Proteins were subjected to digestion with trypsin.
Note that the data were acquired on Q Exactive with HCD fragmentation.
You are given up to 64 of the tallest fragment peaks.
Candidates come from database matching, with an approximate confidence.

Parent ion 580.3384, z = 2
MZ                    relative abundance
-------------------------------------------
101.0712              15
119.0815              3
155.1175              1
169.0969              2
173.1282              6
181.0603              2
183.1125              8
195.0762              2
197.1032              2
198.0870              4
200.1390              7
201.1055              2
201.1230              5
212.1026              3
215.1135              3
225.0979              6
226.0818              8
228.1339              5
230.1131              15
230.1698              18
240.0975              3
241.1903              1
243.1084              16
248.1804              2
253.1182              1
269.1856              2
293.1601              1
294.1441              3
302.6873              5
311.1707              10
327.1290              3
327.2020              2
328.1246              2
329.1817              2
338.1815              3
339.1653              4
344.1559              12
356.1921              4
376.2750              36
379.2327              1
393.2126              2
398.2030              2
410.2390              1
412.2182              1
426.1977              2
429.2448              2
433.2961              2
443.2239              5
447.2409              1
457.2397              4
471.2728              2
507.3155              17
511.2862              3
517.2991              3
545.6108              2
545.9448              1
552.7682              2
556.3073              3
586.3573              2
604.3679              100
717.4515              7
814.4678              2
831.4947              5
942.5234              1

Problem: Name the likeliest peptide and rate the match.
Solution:
1. VTQNLPMK(+229.16)	99%

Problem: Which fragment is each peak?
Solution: y3 at 604.37, y1 at 376.28, cleaved tag at 230.17, y2 at 507.32, int. QN at 243.11, immonium Q at 101.07, int. TQ at 230.11, int. TQN at 344.16, b3-18 at 311.17, b2-18 at 183.11, y4 at 717.45, int. NL-28 at 200.14, a2 at 173.13, int. NL at 228.13, y5 at 831.49, b2 at 201.12, b4 at 443.22, int. QNL at 356.19, int. TQNL at 457.24, b5 at 556.31, int. QN-28 at 215.11, int. TQ-18 at 212.10, b3 at 329.18, b4-17 at 426.20, y5-17 at 814.47, y3-18 at 586.36, y6-17 at 942.52